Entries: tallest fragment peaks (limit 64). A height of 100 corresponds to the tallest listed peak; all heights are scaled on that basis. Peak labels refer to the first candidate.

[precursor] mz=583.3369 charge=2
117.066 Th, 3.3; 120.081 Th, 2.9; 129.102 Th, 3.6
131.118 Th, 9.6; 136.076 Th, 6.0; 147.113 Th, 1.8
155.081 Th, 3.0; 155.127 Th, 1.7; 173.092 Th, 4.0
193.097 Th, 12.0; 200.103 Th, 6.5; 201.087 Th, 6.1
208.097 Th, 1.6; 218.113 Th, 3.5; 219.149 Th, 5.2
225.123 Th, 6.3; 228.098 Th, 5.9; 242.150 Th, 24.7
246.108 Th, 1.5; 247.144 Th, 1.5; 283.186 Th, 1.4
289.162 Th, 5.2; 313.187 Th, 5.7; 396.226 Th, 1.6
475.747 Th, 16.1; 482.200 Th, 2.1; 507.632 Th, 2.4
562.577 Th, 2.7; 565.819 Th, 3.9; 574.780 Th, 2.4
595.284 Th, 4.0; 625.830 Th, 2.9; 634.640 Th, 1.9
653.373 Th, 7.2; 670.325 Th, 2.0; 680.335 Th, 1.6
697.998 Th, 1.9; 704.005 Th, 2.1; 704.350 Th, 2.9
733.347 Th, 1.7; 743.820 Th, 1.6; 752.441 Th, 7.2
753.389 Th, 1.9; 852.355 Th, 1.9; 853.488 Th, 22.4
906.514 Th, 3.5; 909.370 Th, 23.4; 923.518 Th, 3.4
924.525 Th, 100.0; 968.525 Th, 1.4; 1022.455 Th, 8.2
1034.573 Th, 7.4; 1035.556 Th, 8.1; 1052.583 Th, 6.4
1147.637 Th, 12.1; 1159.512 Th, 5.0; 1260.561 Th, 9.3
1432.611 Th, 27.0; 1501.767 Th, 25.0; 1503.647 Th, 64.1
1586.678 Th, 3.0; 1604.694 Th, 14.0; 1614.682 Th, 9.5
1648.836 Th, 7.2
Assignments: [(155.127, "y1+"), (225.123, "b2-NH3+"), (242.150, "b2+"), (283.186, "y2+"), (313.187, "b3+"), (396.226, "b4-H2O+"), (653.373, "y5+"), (752.441, "y6+"), (853.488, "y7+"), (906.514, "y8-H2O+"), (924.525, "y8+"), (1034.573, "y9-H2O+"), (1035.556, "y9-NH3+"), (1052.583, "y9+")]
Match: LQATVQELQK[+8.0142]
ID confidence: 99%
Calculated mass: 1164.6594 Da; Precursor error: -0.1 ppm; Intensity explained: 37%; Cleavages seen: 7 of 9; Source protein: Coronin-1A (CORO1A, P31146); Protein's organism: Homo sapiens; Neutral mass: 1164.659 Da; Order taken from the database: Q6-L8

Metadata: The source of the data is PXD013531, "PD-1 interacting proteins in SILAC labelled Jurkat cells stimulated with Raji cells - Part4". The biological source of the sample is Homo sapiens. Experimental condition: strain: Jurkat T cells with heavy-labelled Raji B cells; material: PD-1-OST affinity-purified complexes from cell lysate; extract: Strep-Tactin affinity purification. Proteins were digested with trypsin. Acquisition instrument: Orbitrap Fusion Lumos. Charge deconvolution was applied to those fragments whose charge was readable.